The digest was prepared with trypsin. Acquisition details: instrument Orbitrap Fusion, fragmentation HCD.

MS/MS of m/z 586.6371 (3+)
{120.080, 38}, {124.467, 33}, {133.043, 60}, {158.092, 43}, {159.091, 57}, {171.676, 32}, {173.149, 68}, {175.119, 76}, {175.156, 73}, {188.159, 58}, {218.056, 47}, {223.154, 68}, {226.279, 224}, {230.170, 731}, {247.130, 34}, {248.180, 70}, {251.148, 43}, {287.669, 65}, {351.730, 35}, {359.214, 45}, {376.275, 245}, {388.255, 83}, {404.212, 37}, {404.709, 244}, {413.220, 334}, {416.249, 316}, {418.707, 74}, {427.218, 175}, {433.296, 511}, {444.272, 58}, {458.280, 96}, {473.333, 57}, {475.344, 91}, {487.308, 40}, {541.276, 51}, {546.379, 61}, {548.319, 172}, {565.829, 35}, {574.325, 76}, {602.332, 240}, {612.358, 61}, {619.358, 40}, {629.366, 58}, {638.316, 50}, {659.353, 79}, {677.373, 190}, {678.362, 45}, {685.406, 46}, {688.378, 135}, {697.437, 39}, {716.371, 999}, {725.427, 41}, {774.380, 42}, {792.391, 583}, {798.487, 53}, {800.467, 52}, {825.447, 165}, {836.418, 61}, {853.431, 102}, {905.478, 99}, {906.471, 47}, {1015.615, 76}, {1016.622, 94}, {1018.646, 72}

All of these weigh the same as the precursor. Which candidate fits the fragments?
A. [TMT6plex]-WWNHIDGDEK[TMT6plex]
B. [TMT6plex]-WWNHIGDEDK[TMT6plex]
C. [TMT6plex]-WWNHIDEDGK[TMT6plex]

Choice C, [TMT6plex]-WWNHIDEDGK[TMT6plex]. For the b and y ions, the match counts are 10 for A, 8 for B and 12 for C.

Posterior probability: 99%
Annotation:
m/z 376.28: y1
m/z 433.30: y2
m/z 548.32: y3
m/z 677.37: y4
m/z 792.39: y5
m/z 905.48: y6
m/z 416.25: b1
m/z 602.33: b2
m/z 716.37: b3
m/z 853.43: b4
m/z 427.22: b4^2
m/z 541.28: b6^2
m/z 659.35: y4-18
m/z 774.38: y5-18
m/z 418.71: b4-17^2
m/z 388.26: a1
m/z 574.33: a2
m/z 688.38: a3
m/z 223.15: int(HI-28)
m/z 251.15: int(HI)
m/z 159.09: imm. W
m/z 230.17: tag ion